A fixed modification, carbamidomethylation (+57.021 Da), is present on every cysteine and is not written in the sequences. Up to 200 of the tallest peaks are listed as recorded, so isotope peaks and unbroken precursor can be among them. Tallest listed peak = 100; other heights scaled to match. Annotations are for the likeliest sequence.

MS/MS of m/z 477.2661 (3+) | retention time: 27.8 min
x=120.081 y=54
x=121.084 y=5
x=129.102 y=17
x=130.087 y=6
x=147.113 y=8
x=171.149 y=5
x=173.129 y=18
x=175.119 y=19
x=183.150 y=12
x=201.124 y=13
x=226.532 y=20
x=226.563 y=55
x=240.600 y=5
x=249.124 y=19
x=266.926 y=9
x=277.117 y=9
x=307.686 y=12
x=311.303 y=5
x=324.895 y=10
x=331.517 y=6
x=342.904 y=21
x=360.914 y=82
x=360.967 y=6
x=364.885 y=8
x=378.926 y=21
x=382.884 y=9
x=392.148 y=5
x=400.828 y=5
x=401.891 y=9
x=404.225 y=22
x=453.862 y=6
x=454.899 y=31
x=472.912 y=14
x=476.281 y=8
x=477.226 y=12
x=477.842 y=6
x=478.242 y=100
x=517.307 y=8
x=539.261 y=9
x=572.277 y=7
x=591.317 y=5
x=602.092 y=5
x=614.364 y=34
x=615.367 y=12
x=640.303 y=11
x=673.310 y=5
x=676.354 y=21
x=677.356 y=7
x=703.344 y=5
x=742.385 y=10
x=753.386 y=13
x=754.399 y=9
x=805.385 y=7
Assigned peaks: [(171.149, "a2"), (175.119, "y1"), (307.686, "y6^2"), (404.225, "y4"), (517.307, "y5"), (614.364, "y6"), (615.367, "y6 13C"), (703.344, "b6")]
Sequence: VVKECSLPITGAR
ID confidence: 0.90
Other candidates: -
Chemical formula: C61H108N18O19S | Precursor error: +0.4 ppm | Intensity explained: 14% | Protein: Succinyl-CoA:3-ketoacid-coenzyme A transferase (FOMPIDRAFT_158854, S8EPL1) | Position in protein: 463-475 | Measured neutral mass: 1428.776 Da | Order not fixed by the main ion series: V1-S6, T10-A12

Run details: Species of origin: Fomitopsis pinicola. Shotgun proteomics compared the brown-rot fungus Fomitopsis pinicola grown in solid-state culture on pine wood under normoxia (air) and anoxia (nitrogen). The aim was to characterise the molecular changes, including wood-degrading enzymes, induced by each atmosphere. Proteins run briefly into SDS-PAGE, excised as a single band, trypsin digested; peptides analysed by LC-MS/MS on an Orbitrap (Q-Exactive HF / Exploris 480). Cleavage enzyme: trypsin. Acquisition instrument: Orbitrap Exploris 480.